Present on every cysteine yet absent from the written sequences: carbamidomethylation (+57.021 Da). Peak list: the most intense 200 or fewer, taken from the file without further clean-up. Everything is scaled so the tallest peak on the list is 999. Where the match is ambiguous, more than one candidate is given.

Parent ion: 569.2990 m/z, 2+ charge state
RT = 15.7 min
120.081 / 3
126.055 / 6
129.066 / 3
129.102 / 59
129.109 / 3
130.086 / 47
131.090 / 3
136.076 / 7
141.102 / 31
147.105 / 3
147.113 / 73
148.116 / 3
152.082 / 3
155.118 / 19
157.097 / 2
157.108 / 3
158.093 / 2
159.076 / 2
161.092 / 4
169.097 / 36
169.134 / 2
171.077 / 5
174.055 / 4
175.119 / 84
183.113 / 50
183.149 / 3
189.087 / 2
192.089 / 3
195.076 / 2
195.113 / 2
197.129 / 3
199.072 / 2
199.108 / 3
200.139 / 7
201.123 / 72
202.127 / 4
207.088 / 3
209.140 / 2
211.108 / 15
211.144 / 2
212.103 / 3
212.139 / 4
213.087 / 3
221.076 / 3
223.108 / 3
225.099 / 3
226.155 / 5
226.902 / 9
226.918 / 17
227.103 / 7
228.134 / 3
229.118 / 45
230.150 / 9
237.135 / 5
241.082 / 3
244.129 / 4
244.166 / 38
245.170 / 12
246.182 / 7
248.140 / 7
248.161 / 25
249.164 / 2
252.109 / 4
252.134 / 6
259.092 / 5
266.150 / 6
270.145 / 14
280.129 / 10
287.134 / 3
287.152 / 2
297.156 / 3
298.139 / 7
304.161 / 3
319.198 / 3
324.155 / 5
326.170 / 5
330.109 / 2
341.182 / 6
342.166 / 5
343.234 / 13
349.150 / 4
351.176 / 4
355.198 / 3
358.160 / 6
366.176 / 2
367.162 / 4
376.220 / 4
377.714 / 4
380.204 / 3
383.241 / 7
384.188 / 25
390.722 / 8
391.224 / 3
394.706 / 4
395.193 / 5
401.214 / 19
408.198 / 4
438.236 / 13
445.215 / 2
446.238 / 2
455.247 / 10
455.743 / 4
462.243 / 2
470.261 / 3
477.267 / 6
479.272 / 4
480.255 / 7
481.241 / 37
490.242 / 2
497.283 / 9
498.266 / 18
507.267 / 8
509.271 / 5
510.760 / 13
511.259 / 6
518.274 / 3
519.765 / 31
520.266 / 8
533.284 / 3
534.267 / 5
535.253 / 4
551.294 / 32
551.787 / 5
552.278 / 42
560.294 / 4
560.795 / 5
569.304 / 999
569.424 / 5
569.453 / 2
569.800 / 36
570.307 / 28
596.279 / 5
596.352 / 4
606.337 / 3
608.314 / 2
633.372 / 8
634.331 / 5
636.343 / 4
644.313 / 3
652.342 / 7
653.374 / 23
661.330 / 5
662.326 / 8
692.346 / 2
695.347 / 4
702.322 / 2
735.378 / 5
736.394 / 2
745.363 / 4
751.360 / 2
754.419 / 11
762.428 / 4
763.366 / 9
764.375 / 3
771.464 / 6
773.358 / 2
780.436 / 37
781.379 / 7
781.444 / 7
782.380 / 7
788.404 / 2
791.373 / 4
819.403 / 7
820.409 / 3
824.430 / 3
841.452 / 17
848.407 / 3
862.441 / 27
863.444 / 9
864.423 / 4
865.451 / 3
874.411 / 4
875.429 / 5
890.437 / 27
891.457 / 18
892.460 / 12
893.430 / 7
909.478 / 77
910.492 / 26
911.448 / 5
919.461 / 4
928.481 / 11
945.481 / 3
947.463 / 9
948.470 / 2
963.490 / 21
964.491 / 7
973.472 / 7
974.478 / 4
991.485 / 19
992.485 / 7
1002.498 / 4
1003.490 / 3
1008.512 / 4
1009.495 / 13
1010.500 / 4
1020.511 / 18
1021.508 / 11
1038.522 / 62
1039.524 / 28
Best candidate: VQ(deam)EFRTGATK
Confidence: 0.99
Mods: deamidation on Q2
Theoretical neutral mass: 1136.5826 Da
Precursor mass error: +0.8 ppm
Bond coverage: 9 of 9
Precursor neutral mass: 1136.583 Da
Order not shown by the fragments: none
Assigned peaks: immonium F at 120.081, GA internal at 129.066, y1-H2O at 129.102, y1-NH3 at 130.086, y1-NH3 13C at 131.090, y1 at 147.113, y1 13C at 148.116, TG internal at 159.076, a2 at 201.123, a2 13C at 202.127, b2-H2O at 211.108, b2 at 229.118, y2-H2O at 230.150, Q(deam)E-H2O internal at 241.082, y2 at 248.161, y2 13C at 249.164, Q(deam)E internal at 259.092, y3 at 319.198, b3 at 358.160, y4 at 376.220, y7++ at 390.722, y7++ 13C at 391.224, y8-H2O++ at 446.238, y8++ at 455.247, FRTG internal at 462.243, y5 at 477.267, y9-H2O++ at 510.760, y9-H2O++ 13C at 511.259, y9++ at 519.765, y9++ 13C at 520.266, EFRT internal at 534.267, p-H2O++ at 560.294, p-H2O++ 13C at 560.795, y6 at 633.372, b5 at 661.330, y7-H2O at 762.428, y7 at 780.436, y7 13C at 781.444, b7 at 819.403, b7 13C at 820.409, a8 at 862.441, a8 13C at 863.444, b8 at 890.437, y8 at 909.478, a9 at 963.490, a9 13C at 964.491, b9-H2O at 973.472, b9-H2O 13C at 974.478, b9 at 991.485, b9 13C at 992.485, y9-H2O at 1020.511, y9-H2O 13C at 1021.508, y9 at 1038.522, y9 13C at 1039.524

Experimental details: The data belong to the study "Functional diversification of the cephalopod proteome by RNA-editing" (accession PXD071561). The sample originates from Doryteuthis pealeii. Proteins were digested with trypsin. The spectra come from Orbitrap Exploris 480, and fragmentation was by HCD.